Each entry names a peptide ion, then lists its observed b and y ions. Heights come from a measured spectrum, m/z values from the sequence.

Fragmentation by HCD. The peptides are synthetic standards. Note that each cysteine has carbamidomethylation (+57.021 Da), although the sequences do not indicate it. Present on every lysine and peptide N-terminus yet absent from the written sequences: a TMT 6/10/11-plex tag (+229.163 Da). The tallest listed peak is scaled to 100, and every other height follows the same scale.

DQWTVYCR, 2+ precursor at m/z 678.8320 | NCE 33
175.119 89 y1
335.150 15 y2
345.197 100 b1
473.256 48 b2
498.213 21 y3
597.281 17 y4
659.335 37 b3
698.329 32 y5
760.383 67 b4
859.451 77 b5
884.408 27 y6
1012.467 59 y7
1022.514 32 b6
1182.545 16 b7

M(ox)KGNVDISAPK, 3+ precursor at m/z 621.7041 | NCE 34
237.168 13 y2++
316.202 8 y4++
367.735 2 b2++
376.276 11 y1
453.268 9 b4++
473.328 100 y2
502.802 9 b5++
544.366 23 y3
560.315 87 b6++
616.857 23 b7++
631.398 49 y4
660.373 21 b8++
695.892 13 b9++
743.953 11 y10++
744.482 42 y5
859.509 9 y6
958.577 2 y7

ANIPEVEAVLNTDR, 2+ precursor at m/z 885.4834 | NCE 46
175.119 50 y1
290.146 5 y2
301.207 64 b1
391.194 5 y3
415.250 100 b2
505.237 4 y4
528.334 28 b3
618.321 3 y5
717.389 2 y6
754.430 21 b5
788.426 8 y7
853.498 5 b6
917.469 1 y8
982.541 4 b7
1016.537 3 y9
1053.578 2 b8
1242.632 4 y11

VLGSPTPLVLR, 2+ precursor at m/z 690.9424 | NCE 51
175.119 98 y1
288.203 16 y2
329.239 93 b1
387.271 8 y3
442.323 42 b2
499.344 60 b3
500.355 10 y4
586.376 100 b4
597.408 17 y5
683.429 3 b5
784.477 32 b6
795.509 6 y7
882.541 2 y8
939.562 4 y9
1052.646 5 y10

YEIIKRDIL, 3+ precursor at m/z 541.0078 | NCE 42
132.102 15 y1
245.186 6 y2
393.234 33 b1
437.290 8 y5++
493.832 12 y6++
516.314 6 y4
522.276 100 b2
550.374 17 y7++
553.355 33 b5++
614.895 15 y8++
635.360 67 b3
748.444 18 b4
873.572 5 y5
986.656 3 y6

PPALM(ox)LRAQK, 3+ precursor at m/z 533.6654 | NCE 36
376.276 80 y1
422.782 40 y5++
495.313 60 b3
504.334 60 y2
575.371 100 y3
608.397 100 b4
636.887 40 y9++
755.432 20 b5

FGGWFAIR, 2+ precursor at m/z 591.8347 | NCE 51
175.119 100 y1
288.203 11 y2
359.240 8 y3
377.239 29 b1
434.260 30 b2
491.282 99 b3
506.309 7 y4
677.361 50 b4
692.388 3 y5
806.431 5 y7
824.429 13 b5

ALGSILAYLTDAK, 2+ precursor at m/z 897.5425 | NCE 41
301.207 72 b1
376.276 44 y1
414.291 36 b2
447.313 100 y2
471.313 35 b3
558.345 94 b4
562.340 19 y3
662.390 1 y10++
663.387 26 y4
671.429 66 b5
776.472 20 y5
784.513 59 b6
855.550 53 b7
939.535 18 y6
1010.572 17 y7
1018.613 19 b8
1123.656 12 y8
1131.698 6 b9
1232.745 1 b10
1236.740 3 y9
1323.772 2 y10
1347.772 6 b11
1380.794 4 y11
1493.878 2 y12

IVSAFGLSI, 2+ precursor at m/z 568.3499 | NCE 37
132.102 16 y1
219.134 44 y2
343.254 16 b1
442.323 15 b2
529.355 18 b3
600.392 56 b4
747.460 26 b5
804.482 100 b6
917.566 12 b7
1004.598 2 b8

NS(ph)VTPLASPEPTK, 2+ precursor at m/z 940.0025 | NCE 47
344.213 84 b1
376.276 70 y1
477.323 21 y2
511.211 4 b2
574.376 100 y3
703.419 6 y4
800.472 16 y5
887.504 5 y6
958.541 2 y7
1168.677 1 y9

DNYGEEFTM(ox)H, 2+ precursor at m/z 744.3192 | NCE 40
156.077 100 y1
303.112 7 y2
345.197 19 b1
404.160 2 y3
459.240 20 b2
622.303 15 b3
679.325 17 b4
808.367 31 b5
937.410 33 b6
1084.479 8 b7
1185.526 3 b8

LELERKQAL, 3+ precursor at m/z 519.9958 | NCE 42
132.102 26 y1
203.139 10 y2
343.254 37 b1
422.782 25 y5++
435.766 14 b5++
472.297 100 b2
487.303 14 y6++
543.845 28 y7++
585.381 56 b3
608.367 38 y8++
614.395 17 b6++
678.424 3 b7++
688.456 18 y4
714.424 35 b4
870.525 10 b5

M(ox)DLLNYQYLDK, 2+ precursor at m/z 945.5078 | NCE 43
376.276 100 y1
377.206 3 b1
491.303 24 y2
492.233 14 b2
604.387 17 y3
718.401 2 b4
767.450 18 y4
832.444 2 b5
895.509 5 y5
1058.572 3 y6
1172.615 2 y7
1285.699 1 y8